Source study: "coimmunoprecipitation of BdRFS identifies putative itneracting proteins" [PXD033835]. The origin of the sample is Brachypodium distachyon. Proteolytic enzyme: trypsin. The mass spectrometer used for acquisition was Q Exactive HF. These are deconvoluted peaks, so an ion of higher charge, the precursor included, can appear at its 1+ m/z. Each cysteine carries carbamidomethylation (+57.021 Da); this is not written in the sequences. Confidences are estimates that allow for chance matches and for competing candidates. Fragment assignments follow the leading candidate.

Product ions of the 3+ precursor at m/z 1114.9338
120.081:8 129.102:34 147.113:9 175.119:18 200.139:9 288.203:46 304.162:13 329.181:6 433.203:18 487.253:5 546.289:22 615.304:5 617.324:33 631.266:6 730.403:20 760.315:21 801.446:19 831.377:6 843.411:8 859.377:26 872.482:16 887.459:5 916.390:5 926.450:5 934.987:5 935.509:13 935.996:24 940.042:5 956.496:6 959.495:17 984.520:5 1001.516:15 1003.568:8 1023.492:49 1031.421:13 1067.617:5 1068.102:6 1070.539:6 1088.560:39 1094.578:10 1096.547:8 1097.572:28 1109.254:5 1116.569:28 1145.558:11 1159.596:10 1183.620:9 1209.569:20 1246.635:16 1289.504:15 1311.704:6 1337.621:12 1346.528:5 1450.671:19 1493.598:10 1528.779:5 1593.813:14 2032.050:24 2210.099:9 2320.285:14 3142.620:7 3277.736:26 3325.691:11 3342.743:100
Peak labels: 175.119 (y1 +R), 288.203 (y2 +L), 926.450 (y7), 1023.492 (y8 +P), 1209.569 (y9 +W), 1337.621 (y10 +Q), 1593.813 (y12 +KK), 2032.050 (y16), 200.139 (b2 +AK), 329.181 (b3 +E), 487.253 (b5 +SA), 615.304 (b6 +Q), 843.411 (b8 +DI), 956.496 (b9 +L), 1070.539 (b10 +N), 1183.620 (b11 +L), 1311.704 (b12 +K), 1003.568 (b18 2+), 1067.617 (b19 2+ +Q), 2320.285 (b20 +W), 959.495 (y15-NH3 2+), 1109.254 (parent-NH3 3+)
Possible sequences:
  AKESAQDILNLKPLIDKKQWPYVM[+15.9949]NDLR | very high
Modified residues: oxidation on M24; Molecular formula: C150H244N40O44S; Bonds covered: 16 of 27; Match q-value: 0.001; Observed mass: 3341.780 Da; Residues the ladder does not order: A1-K2, S4-A5, D7-I8, P13-D16, Y22-D26